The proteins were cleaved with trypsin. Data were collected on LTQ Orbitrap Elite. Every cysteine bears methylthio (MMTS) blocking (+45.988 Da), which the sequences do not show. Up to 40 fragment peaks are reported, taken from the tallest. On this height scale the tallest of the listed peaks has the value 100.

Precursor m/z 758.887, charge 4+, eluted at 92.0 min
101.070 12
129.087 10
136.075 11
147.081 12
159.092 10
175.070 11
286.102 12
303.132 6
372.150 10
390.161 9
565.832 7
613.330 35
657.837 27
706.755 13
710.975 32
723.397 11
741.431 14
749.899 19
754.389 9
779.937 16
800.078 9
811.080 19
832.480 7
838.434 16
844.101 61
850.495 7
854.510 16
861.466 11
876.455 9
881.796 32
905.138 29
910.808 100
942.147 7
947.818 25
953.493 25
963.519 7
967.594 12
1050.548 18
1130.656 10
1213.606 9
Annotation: 613.330 y6, 844.101 y21³⁺, 881.796 y22³⁺ +L, 910.808 y23³⁺ +S, 953.493 y24³⁺ +Q, 175.070 b2 +SS, 303.132 b3 +Q, 390.161 b4 +S, 286.102 b3-NH3, 372.150 b4-H2O, 754.389 prec-H2O⁴⁺, 101.070 imm Q, 136.075 imm Y, 159.092 imm W
Proposed peptides:
#1 SSQSLLDSDGK[+114.0317]TYLNWLLQRPGQSPK (confidence 25%)
#2 other (confidence 75%)
Precursor neutral mass: 3031.519 Da